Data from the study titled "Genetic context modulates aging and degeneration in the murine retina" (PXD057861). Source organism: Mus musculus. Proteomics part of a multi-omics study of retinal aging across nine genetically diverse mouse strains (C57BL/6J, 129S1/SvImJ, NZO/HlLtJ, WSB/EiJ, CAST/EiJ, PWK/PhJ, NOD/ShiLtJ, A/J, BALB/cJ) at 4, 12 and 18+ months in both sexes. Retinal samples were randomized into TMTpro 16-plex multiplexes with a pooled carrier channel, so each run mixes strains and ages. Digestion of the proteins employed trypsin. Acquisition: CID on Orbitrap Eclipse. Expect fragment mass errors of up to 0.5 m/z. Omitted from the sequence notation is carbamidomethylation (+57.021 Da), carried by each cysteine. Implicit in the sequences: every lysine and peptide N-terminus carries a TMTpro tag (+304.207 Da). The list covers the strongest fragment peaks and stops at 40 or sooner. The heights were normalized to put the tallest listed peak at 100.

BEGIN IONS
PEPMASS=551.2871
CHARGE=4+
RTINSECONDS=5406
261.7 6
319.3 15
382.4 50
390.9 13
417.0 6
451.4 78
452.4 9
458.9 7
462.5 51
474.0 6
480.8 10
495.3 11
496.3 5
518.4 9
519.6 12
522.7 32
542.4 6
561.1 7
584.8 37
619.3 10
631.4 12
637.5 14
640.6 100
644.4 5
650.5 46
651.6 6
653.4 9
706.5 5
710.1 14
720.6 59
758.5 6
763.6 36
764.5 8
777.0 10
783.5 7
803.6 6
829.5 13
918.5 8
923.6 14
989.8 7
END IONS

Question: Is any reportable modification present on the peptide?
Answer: Negative.

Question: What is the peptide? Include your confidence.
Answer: DVMICPDTSLEDAK [almost certain]

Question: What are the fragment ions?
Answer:
  319.3 y3 2+
  382.4 b4 2+
  451.4 y1
  452.4 y1 iso1
  462.5 b5 2+
  519.6 b2
  637.5 y3
  640.6 y9 2+
  650.5 b3
  651.6 b3 iso1
  653.4 b9-H2O 2+
  710.1 b10-H2O 2+
  720.6 y10 2+
  763.6 b4
  764.5 b4 iso1
  777.0 y11 2+
  783.5 b11 2+
  923.6 b5

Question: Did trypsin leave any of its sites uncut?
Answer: It has none.

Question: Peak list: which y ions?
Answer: y1, y3, y9, y10 and y11.

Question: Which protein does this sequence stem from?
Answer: Parkinson disease protein 7 homolog (Park7, Q99LX0), residues 49 to 62.

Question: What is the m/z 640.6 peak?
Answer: m/z: 640.6 | Ion: y9 2+ | Description: the last 9 residues (PDTSLEDAK), charge 2+